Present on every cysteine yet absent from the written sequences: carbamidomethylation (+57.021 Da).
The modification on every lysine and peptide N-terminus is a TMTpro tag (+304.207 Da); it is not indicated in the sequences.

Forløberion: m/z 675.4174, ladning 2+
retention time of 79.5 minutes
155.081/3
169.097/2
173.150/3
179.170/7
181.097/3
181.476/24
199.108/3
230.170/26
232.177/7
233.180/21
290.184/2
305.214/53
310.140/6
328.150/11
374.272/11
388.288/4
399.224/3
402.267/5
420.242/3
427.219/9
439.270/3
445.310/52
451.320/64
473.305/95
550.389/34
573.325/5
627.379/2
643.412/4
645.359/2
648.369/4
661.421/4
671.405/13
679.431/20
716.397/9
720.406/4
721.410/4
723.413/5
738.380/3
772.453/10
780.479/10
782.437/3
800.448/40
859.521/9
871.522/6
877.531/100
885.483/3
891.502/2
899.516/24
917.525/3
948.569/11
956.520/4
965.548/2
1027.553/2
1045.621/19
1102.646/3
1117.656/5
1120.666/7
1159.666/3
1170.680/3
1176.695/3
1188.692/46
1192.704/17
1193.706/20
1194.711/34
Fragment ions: int(AP) 169.097, int(PT-H2O) 181.097, int(PT) 199.108, intact tag 305.214, int(PTE-H2O) 310.140, int(PTE) 328.150, a1 374.272, b1 402.267, int(PTEV) 427.219, y5++ 439.270, a2 445.310, y1 451.320, b2 473.305, y2 550.389, a4 643.412, y3-H2O 661.421, b4 671.405, y3 679.431, a5 772.453, y4 780.479, b5-H2O 782.437, b5 800.448, y5-H2O 859.521, a6 871.522, y5 877.531, b6 899.516, y6 948.569
Call: PAPTEVK, very high, 99%
Mods: only the fixed ones | Theoretical neutral mass: 1348.8211 Da | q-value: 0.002 | Neutral mass: 1348.820 Da

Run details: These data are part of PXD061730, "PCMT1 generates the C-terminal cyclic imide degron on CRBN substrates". The study covers Homo sapiens and Mus musculus. The sample: run type: fraction series; material: hippocampus; tmt channels: wild type and Crbn knockout mice (4 each); fraction: 4. Digest: trypsin. Tandem mass spectra were obtained on Orbitrap Eclipse by means of HCD fragmentation.